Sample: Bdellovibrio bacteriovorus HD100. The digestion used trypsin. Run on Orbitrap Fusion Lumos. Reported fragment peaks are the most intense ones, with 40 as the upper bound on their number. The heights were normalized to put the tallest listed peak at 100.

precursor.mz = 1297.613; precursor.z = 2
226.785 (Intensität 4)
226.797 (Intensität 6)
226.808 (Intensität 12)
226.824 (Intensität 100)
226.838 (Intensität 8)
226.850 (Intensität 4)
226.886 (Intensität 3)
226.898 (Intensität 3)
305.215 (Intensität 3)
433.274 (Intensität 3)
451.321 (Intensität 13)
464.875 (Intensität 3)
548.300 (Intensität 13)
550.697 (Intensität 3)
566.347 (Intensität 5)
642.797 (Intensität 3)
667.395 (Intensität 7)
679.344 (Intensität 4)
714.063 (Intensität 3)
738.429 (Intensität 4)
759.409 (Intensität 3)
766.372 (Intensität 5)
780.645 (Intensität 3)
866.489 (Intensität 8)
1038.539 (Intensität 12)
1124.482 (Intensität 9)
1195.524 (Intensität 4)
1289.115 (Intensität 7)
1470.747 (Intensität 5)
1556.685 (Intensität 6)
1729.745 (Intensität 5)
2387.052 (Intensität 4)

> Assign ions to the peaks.
  451.321 y1
  566.347 y2
  667.395 y3
  738.429 y4
  866.489 y6
  1038.539 y8
  1470.747 y12
  433.274 b1
  548.300 b2
  679.344 b3
  766.372 b4
  1124.482 b7
  1195.524 b8
  1556.685 b11
  305.215 whole tag

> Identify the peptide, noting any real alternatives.
[TMTpro]-QDMSNEDAFVDGDGAATDK[TMTpro] (confidence 99%)

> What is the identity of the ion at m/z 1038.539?
The peak at m/z 1038.539 comes from y8, that is, the last 8 residues (GDGAATDK), charge 1+.

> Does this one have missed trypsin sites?
No missed cleavages.